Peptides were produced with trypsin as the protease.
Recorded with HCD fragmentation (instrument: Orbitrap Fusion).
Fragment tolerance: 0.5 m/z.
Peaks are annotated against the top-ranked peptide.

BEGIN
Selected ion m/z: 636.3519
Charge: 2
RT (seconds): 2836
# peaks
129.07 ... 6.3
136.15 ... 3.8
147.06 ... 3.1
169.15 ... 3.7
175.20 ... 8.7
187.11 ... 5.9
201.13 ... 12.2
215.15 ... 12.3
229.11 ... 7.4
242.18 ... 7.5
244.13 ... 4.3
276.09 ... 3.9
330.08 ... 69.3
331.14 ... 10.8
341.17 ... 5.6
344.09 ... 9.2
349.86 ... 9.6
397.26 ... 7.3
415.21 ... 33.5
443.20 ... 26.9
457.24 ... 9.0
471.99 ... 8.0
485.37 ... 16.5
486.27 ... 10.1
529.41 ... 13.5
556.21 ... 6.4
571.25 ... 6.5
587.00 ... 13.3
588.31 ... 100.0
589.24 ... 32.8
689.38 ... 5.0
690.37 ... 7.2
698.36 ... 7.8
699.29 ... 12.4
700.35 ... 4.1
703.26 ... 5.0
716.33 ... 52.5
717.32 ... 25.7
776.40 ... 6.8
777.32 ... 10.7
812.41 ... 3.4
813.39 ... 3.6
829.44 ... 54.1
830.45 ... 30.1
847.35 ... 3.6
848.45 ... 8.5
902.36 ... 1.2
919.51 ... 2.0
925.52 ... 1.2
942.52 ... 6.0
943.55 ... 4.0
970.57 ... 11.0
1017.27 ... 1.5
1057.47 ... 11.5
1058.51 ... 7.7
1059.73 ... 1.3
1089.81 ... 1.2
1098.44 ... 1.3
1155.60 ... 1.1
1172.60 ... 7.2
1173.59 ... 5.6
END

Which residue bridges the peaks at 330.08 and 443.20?
Observed 113.12, residue mass 113.08, matched to leucine or isoleucine (L/I).

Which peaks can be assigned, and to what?
175.20 = y1 +R, 276.09 = y2 +T, 588.31 = y5 +PSK, 716.33 = y6 +Q, 829.44 = y7 +I, 942.52 = y8 +I, 471.99 = y8²⁺, 1057.47 = y9 +D, 529.41 = y9²⁺, 1172.60 = y10 +D, 587.00 = y10²⁺, 215.15 = b2 +VD, 330.08 = b3 +D, 443.20 = b4 +I, 556.21 = b5 +I, 571.25 = y5-NH3, 698.36 = y6-H2O, 699.29 = y6-NH3, 349.86 = y6-H2O²⁺, 812.41 = y7-NH3, 925.52 = y8-NH3, 1155.60 = y10-NH3, 187.11 = a2, 415.21 = y7²⁺ or a4, 589.24 = y5 13C, 700.35 = y6-NH3 13C, 717.32 = y6 13C, 830.45 = y7 13C, 943.55 = y8 13C, 1058.51 = y9 13C, 1173.59 = y10 13C

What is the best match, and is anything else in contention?
VDDIIQPSKTR - 99%

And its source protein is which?
Propionyl-CoA carboxylase beta chain, mitochondrial (pccb.L, Q6P7H8), residues 504 to 514; number of other genes with the same peptide: 1.

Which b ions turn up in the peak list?
b2, b3, b4 and b5.

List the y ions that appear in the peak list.
y1, y2, y5, y6, y7, y8, y9 and y10.